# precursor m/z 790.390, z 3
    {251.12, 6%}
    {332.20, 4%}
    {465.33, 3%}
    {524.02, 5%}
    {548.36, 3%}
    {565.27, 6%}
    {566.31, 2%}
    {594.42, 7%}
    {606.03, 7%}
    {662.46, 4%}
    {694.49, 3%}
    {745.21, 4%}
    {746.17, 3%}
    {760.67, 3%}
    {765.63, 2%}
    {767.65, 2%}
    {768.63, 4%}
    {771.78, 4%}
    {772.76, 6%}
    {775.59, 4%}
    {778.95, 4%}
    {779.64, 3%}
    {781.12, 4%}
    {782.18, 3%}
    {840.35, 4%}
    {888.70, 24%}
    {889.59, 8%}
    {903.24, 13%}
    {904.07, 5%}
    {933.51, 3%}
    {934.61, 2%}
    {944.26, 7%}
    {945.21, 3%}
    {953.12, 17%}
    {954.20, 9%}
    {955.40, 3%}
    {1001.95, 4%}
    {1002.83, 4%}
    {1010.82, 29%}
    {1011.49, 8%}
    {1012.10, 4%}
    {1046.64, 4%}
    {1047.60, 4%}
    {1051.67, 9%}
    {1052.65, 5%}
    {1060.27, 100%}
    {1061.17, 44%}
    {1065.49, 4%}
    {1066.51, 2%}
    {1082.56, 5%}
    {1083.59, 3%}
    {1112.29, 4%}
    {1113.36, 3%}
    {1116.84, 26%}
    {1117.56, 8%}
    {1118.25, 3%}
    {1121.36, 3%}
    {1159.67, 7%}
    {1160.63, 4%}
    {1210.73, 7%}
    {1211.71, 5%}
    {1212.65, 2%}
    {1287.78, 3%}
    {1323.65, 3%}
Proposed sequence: HLVDEPQNLIKQNC(cam)DQFE(me)K (prob. 0.70); alternatively HLVDEPQNLIKQNC(cam)D(me)QFEK (prob. 0.05)
Peak assignments, assuming the first:
- 251.12: b2
- 465.33: b4
- 524.02: b9++
- 548.36: y4-NH3
- 565.27: y4
- 566.31: y4 13C
- 594.42: b5
- 606.03: y9++
- 765.63: b13++
- 888.70: y14++
- 903.24: b15++
- 933.51: b8
- 934.61: b8 13C
- 953.12: y15++
- 1010.82: y16++
- 1046.64: b9
- 1060.27: y17++
- 1065.49: y8-NH3
- 1066.51: y8-NH3 13C
- 1082.56: y8
- 1083.59: y8 13C
- 1112.29: b18++
- 1116.84: y18++
- 1159.67: b10
- 1160.63: b10 13C
- 1210.73: y9
- 1211.71: y9 13C
- 1287.78: b11
- 1323.65: y10

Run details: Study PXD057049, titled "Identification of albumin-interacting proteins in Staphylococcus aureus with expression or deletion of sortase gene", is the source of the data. Derived from Staphylococcus aureus. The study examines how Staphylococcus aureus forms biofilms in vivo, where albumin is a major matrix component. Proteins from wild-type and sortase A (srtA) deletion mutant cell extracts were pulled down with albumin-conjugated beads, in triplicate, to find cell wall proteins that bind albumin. Sample conditions: genotype: srtA deletion; treatment: albumin bait; extract: albumin pull-down. Protease used: trypsin. Acquisition: CID on LTQ Orbitrap Elite. Fragments were measured at unit resolution, so match them within 0.5 m/z.